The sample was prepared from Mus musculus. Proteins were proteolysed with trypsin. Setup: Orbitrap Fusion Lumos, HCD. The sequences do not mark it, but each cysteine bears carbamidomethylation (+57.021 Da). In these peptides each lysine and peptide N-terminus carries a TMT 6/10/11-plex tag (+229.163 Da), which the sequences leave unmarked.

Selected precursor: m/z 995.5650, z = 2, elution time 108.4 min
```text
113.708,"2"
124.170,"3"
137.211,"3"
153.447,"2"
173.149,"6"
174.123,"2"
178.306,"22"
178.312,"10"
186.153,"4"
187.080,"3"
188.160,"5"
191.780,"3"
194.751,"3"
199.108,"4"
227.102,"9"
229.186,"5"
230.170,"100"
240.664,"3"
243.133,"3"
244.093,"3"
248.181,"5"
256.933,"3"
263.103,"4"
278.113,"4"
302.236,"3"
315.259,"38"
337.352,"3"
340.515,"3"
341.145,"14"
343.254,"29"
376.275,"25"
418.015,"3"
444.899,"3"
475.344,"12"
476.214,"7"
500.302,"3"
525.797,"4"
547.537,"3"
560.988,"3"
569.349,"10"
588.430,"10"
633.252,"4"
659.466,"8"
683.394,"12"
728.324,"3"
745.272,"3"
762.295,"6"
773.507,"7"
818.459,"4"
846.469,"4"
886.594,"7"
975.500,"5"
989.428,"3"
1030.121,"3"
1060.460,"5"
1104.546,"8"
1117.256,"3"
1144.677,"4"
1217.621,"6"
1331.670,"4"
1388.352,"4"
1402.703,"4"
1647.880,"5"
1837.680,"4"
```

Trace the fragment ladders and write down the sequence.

The precursor appears at m/z 995.5650 with charge 2+; its neutral mass is 1989.115 Da.

y ions: C-terminus first, starting mass water plus a proton (19.018):
y1 376.275: +357.257 = K(+229.16)
y2 475.344: +99.069 = V
y3 588.430: +113.086 = L/I
y4 659.466: +71.036 = A
y5 773.507: +114.041 = N
y6 886.594: +113.087 = L/I
y8 1144.677: +258.083 = a gap consistent with E + E
y ion 1647.880: +503.203 = a gap that this step does not resolve
Last y -> MH+ (whole peptide): 342.24 = L/I with the terminal +229.16

b series (read from the N-terminus; start 1.007, a proton):
b1 343.254: +342.247 = L/I with the terminal +229.16
b3 569.349: +226.095 = perhaps E + P (order unknown)
b4 683.394: +114.045 = N
b6 975.500: +292.106 = perhaps E + Y (order unknown)
b7 1104.546: +129.046 = E
b8 1217.621: +113.075 = L/I
b9 1331.670: +114.049 = N
b10 1402.703: +71.033 = A
Subtracting water and the last b ion from MH+: 569.41 = a gap that this step does not resolve

Joining the ladders at b 683.394 and y 1144.677: 163.06 = Y
Joining the ladders at b 975.500 and y 1144.677: 129.05 = E

What the steps support is L[gap 226.095]NYEELNALVK; they leave the rest open. I and L are not distinguished.

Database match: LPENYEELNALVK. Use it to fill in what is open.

226.095: PE, 226.095 by calculation
Total: 1989.119 Da calculated, 1989.115 Da from the precursor.

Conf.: 0.99
Peak labels: cleaved tag at 230.170; a1 at 315.259; b1 at 343.254; y1 at 376.275; int(PEN) at 341.145; y2 at 475.344; b4 at 683.394; b3 at 569.349; y3 at 588.430; b7 at 1104.546; y4 at 659.466; y6 at 886.594; y5 at 773.507; int(PENYEE) at 762.295; b8 at 1217.621; b6 at 975.500; y12 at 1647.880; b10 at 1402.703; int(PENYE) at 633.252; b9 at 1331.670; y8 at 1144.677